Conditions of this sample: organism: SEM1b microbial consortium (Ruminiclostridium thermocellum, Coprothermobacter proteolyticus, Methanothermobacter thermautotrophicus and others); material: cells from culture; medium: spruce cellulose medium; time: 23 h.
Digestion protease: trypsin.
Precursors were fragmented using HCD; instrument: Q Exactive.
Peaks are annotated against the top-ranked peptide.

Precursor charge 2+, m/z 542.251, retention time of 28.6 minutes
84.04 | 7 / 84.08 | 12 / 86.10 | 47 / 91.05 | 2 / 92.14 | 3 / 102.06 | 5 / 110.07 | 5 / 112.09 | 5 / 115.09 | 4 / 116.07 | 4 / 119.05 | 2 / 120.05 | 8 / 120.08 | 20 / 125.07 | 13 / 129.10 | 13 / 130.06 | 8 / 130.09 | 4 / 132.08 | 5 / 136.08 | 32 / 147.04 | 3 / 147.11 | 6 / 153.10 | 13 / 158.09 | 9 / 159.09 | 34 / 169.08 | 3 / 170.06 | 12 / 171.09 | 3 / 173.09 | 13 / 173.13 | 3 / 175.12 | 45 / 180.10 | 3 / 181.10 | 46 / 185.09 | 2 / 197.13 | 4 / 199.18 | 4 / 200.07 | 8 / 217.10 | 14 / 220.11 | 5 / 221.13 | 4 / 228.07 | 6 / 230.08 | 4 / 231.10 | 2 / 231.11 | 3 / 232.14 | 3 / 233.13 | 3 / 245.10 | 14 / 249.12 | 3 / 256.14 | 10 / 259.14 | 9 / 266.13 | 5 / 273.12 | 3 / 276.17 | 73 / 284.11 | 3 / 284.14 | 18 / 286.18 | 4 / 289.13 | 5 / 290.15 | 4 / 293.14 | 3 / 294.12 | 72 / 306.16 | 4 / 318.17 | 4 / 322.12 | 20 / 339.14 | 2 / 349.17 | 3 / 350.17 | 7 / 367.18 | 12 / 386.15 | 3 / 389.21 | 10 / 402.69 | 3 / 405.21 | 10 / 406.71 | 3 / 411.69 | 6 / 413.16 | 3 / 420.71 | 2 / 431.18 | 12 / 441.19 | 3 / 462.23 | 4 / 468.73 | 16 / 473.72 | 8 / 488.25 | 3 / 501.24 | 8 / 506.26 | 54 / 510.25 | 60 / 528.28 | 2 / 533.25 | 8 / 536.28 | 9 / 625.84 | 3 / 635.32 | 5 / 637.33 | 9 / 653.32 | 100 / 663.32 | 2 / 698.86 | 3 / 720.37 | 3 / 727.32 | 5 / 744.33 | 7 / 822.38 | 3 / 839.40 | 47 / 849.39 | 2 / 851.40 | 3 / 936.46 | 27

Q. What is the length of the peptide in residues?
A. A total of 8 residues.

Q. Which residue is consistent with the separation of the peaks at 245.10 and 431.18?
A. Spacing 186.08 -> tryptophan (W), residue mass 186.08.

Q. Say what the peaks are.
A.
84.04  E-H2O immonium
102.06  E immonium
112.09  R-NH3 immonium
120.05  a1
120.08  F immonium
158.09  y1-NH3
159.09  W immonium
175.12  y1
181.10  b2-CH4SO
217.10  a2
221.13  int. FT-CO
231.10  int. TE
231.11  int. FT-H2O
245.10  b2
249.12  int. FT
256.14  int. PW-CO
259.14  y2-NH3
276.17  y2
284.14  int. PW
367.18  b3-CH4SO
405.21  y3
411.69  y6-NH3^2
413.16  b3-H2O
431.18  b3
468.73  y7^2
488.25  y4-H2O
506.26  y4
510.25  parent-CH4SO^2
533.25  parent-H2O^2
635.32  y5-H2O
653.32  y5
744.33  b6-CH4SO
822.38  y6-NH3
839.40  y6
936.46  y7

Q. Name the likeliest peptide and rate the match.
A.
  M(ox)PWFTETR (99%)